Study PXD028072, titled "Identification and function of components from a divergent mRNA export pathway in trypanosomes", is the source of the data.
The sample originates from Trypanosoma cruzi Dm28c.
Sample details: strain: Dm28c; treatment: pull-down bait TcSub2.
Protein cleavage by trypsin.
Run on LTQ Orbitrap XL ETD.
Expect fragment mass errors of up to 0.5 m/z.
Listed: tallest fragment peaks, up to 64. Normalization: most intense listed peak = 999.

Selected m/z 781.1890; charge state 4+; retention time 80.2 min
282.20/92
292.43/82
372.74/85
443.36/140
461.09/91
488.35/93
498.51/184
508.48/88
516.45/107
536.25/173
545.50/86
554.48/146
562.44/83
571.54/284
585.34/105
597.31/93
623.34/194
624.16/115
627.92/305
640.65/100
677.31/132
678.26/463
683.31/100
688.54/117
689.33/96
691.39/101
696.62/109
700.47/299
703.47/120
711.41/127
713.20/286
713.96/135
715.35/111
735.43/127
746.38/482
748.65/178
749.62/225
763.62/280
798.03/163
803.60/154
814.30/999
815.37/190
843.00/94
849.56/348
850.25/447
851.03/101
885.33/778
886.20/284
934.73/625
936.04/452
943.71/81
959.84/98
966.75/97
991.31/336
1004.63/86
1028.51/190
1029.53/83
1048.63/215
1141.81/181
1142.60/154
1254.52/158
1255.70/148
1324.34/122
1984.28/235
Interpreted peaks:
m/z 443.36: y8++
m/z 700.47: y14++
m/z 814.30: y16++ +VQ
m/z 849.56: y17++ +A
m/z 934.73: y19++ +VA
m/z 991.31: y20++ +L
m/z 803.60: b8
m/z 1028.51: b10 +PQ
m/z 1141.81: b11 +L
m/z 1254.52: b12 +L
m/z 627.92: b12++
m/z 748.65: b15++ +VAA
m/z 798.03: b16++ +V
m/z 585.34: y5-NH3
m/z 885.33: y18++ or y8
m/z 1029.53: b10 isotope
m/z 1255.70: b12 isotope
Top candidate: ILSGSEDTPQLLVAAVQGLSSLGPVSVLDKK (confidence 90%)
Error: -0.4 ppm
Matched intensity: 40%
Backbone bonds with an ion: 9 of 30
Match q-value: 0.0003
From protein: Uncharacterized protein (TCDM_06825, V5BFQ6)
Location: 118-148
Organism: Trypanosoma cruzi
Measured neutral mass: 3120.727 Da
Order not fixed by the main ion series: I1-T8, P9-Q10, V13-A14, G18-G23, P24-K31